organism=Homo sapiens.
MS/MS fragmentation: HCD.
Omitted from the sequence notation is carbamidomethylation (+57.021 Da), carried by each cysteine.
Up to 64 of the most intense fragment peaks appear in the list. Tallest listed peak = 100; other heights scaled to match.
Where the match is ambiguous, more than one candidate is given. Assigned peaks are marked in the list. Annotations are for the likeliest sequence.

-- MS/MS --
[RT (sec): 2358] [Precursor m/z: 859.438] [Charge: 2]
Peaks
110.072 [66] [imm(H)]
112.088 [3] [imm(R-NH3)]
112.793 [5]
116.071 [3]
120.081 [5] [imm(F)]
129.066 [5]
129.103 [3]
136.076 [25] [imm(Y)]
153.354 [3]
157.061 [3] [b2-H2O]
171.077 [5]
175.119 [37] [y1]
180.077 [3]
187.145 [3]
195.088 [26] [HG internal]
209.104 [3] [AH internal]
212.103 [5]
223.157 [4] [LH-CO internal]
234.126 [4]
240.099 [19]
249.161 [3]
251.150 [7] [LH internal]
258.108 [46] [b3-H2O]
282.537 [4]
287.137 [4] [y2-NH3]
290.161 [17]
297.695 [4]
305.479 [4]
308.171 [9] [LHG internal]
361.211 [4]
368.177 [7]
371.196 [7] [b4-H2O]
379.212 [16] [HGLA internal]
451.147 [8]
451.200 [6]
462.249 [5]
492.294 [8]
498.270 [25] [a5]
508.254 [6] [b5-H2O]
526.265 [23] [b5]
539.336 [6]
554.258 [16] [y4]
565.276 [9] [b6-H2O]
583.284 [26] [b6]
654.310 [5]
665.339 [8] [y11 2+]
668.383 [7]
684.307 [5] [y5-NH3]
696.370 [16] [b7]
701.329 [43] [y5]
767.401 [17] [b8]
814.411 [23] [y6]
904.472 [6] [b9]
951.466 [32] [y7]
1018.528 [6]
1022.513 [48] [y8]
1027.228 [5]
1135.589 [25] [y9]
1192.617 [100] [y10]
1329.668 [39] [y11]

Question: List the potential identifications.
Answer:
#1 SSTLHGLAHIFSYER | 99%

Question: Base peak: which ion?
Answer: The signal at m/z 1192.617 corresponds to y10, namely the last 10 residues (GLAHIFSYER), charge 1+.

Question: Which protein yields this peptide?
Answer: Acid-sensing ion channel 1 (ASIC1, P78348), residues 24 to 38.

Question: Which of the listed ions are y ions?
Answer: y1, y4, y5, y6, y7, y8, y9, y10 and y11.

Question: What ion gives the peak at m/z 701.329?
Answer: The ion y5 accounts for m/z 701.329: the last 5 residues (FSYER), charge 1+.